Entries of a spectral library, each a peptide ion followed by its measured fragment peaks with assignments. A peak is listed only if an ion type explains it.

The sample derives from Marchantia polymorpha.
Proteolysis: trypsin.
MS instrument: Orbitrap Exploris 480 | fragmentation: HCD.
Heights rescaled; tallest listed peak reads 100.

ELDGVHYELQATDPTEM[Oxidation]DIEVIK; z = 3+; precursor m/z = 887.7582
129.1022 21 y1-H2O
130.0862 16 y1-NH3
147.1129 28 y1
199.1079 15 int. PT
215.1385 38 a2
225.1231 22 b2-H2O
260.1966 17 y2
301.1300 14 int. HY
359.2655 16 y3
488.3072 19 y4
563.8019 16 y10-CH4SO^2+
590.2134 15 int. PTEM[Oxidation]D
592.7828 17 b10^2+
595.8017 100 y10^2+
628.2964 14 b11^2+
651.3109 28 b6
814.3712 22 b7
863.4489 11 y7
925.4036 58 b8-H2O
943.4146 55 b8
992.4944 23 y8
1028.5070 12 a9
1038.4908 20 b9-H2O
1056.5004 57 b9
1093.5510 19 y9
1126.5951 47 y10-CH4SO
1166.5472 19 b10-H2O
1184.5562 35 b10
1190.6001 59 y10
1255.5851 24 b11
1305.6139 13 y11
1453.6592 21 b13-H2O
1471.6708 33 b13
Confidence in the match: 0.99

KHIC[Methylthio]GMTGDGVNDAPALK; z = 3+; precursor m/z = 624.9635
129.1020 99 y1-H2O
130.0859 33 y1-NH3
147.1124 39 y1
230.0769 24 int. GDG
260.1967 20 y2
266.1613 14 b2
282.1804 17 int. PAL
301.1143 14 int. NDA
331.2334 14 y3
379.2446 19 b3
428.2858 92 y4
499.3221 36 y5
614.3508 27 y6
711.3686 16 y7-NH3
716.3036 22 b6
728.3935 100 y7
1046.4194 65 b10
Confidence in the match: 0.99